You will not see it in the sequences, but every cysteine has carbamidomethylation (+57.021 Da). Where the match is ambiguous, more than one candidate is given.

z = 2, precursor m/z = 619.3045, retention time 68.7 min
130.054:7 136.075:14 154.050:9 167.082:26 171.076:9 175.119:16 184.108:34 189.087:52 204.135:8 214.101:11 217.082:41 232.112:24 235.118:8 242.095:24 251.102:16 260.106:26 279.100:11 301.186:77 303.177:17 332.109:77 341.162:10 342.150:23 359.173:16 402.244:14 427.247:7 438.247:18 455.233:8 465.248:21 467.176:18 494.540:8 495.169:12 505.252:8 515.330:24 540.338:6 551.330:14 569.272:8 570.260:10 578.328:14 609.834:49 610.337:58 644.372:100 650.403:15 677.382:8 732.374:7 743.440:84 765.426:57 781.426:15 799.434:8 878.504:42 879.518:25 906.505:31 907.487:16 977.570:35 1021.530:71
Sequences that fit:
1) SEDYVELVQR | almost certain, 99%
Mods: none
Theoretical neutral mass: 1236.5986 Da
Precursor mass error: -3.4 ppm
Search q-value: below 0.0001
Fragment matches:
136.08 Imm-Y
175.12 y1
189.09 a2
217.08 b2
251.10 int. DY-CO
279.10 int. DY
303.18 y2
332.11 b3
402.24 y3
467.18 a4
495.17 b4
515.33 y4
644.37 y5
743.44 y6
906.51 y7
1021.53 y8

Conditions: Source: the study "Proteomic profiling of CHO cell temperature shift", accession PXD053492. The sample was taken from Cricetulus griseus. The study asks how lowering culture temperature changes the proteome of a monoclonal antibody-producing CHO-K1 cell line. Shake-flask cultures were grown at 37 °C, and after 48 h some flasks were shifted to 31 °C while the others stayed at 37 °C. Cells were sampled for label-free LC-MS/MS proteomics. The peptides result from digestion with trypsin. How were the spectra acquired? On Orbitrap Eclipse, using HCD.